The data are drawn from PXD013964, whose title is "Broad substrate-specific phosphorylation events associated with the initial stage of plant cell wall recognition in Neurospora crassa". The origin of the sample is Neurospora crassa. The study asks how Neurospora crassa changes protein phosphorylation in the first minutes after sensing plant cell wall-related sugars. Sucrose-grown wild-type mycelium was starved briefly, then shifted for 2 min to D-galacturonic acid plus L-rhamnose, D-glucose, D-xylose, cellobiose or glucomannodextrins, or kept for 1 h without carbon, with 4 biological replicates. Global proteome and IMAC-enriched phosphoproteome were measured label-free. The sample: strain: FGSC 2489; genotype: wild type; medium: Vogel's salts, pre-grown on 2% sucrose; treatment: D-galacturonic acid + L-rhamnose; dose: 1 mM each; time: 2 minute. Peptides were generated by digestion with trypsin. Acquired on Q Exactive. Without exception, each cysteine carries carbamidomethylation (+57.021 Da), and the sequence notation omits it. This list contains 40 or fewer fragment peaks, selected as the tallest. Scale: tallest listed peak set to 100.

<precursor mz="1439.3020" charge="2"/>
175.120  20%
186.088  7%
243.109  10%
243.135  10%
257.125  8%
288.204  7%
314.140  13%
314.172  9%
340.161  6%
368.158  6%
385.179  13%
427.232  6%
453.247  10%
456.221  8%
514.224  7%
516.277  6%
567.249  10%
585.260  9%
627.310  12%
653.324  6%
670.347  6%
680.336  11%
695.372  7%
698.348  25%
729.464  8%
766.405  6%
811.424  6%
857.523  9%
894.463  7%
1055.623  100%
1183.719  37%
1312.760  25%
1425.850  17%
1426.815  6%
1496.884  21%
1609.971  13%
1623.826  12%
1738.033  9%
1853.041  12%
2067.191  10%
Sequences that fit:
1. IEAAGGQAITLDQLALEKPTGANTLLLR	near certain
Modified residues: none; Intensity explained: 73%; Bonds covered: 17 of 27; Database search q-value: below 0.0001; Organism: Neurospora crassa; Order taken from the database: I1-E2, A4-Q7, T10-L11, P19-T20, G21-A22, N23-L26
What each peak is:
175.120: y1
186.088: internal-GQ
243.109: internal-GGQ
243.135: b2
257.125: internal-GQA
288.204: y2
314.172: b3
627.310: b7
680.336: b8-H2O
698.348: b8
729.464: y6
857.523: y8
894.463: b10-H2O
1055.623: y10
1183.719: y11
1312.760: y12
1425.850: y13
1496.884: y14
1609.971: y15
1738.033: y16
1853.041: y17
2067.191: y19